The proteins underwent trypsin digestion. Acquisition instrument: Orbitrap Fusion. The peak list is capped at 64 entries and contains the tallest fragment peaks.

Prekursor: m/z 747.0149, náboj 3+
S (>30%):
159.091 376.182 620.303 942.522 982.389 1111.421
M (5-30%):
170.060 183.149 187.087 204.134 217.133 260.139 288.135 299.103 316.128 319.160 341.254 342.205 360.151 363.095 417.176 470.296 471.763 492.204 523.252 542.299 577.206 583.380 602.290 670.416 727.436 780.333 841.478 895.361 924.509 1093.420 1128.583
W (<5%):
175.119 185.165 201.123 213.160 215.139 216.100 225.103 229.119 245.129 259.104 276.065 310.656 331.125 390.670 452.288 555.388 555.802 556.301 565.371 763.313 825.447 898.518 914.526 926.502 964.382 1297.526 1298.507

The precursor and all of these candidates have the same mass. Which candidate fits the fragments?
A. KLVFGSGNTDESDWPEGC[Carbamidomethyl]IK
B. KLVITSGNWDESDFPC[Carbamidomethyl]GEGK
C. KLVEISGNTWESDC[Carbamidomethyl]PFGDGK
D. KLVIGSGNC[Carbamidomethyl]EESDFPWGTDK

C, i.e. KLVEISGNTWESDC[Carbamidomethyl]PFGDGK. The number of matched b and y ions is 1 for A, 3 for B, 20 for C and 1 for D.

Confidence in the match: 0.99
Explained peaks: 159.091 -> immonium W | 620.303 -> y6 | 982.389 -> y9 | 376.182 -> y4 | 942.522 -> b9 | 1111.421 -> y10 | 780.333 -> y7 | 417.176 -> TWE internal | 204.134 -> y2 | 583.380 -> b5 | 895.361 -> y8 | 924.509 -> b9-H2O | 1093.420 -> y10-H2O | 841.478 -> b8 | 523.252 -> y5 | 319.160 -> y3 | 602.290 -> y6-H2O | 217.133 -> PF-CO internal | 341.254 -> b3 | 288.135 -> TW internal | 470.296 -> b4 | 316.128 -> WE internal | 360.151 -> SGNT internal | 342.205 -> LVE internal | 727.436 -> b7 | 471.763 -> b9^2+ | 670.416 -> b6 | 260.139 -> TW-CO internal | 363.095 -> SDC[Carbamidomethyl] internal | 259.104 -> SGN internal | 390.670 -> y7^2+ | 763.313 -> y7-NH3 | 185.165 -> LV-CO internal | 556.301 -> b10-H2O^2+ 13C | 964.382 -> y9-H2O | 201.123 -> IS internal | 245.129 -> PF internal | 452.288 -> b4-H2O | 1297.526 -> y11 | 555.388 -> a5 | 914.526 -> a9 | 213.160 -> LV internal | 555.802 -> b10-H2O^2+ | 276.065 -> DC[Carbamidomethyl] internal | 565.371 -> b5-H2O | 310.656 -> y6^2+ | 229.119 -> VE internal